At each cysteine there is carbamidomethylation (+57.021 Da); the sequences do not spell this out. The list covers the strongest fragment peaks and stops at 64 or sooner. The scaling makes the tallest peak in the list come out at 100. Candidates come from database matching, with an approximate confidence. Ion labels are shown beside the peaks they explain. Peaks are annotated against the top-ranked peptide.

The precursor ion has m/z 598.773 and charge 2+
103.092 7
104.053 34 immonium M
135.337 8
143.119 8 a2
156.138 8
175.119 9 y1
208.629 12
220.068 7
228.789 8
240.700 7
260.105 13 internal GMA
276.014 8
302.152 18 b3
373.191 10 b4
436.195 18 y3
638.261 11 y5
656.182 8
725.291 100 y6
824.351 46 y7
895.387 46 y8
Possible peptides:
- LGMAVSSDTCR 0.99
Molecular formula: C46H81N15O18S2; Calculated monoisotopic mass: 1195.5325 Da; Intensity explained: 81%; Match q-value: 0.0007; Protein match: COMM domain-containing protein 6 (COMMD6, Q7Z4G1); Measured neutral mass: 1195.531 Da

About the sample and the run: Species of origin: Homo sapiens. Recorded for this sample: run type: fraction series; material: kidney cortex biopsy, pooled; fraction: gel slice 24. Proteolysis was carried out with trypsin. Source instrument: Q Exactive HF.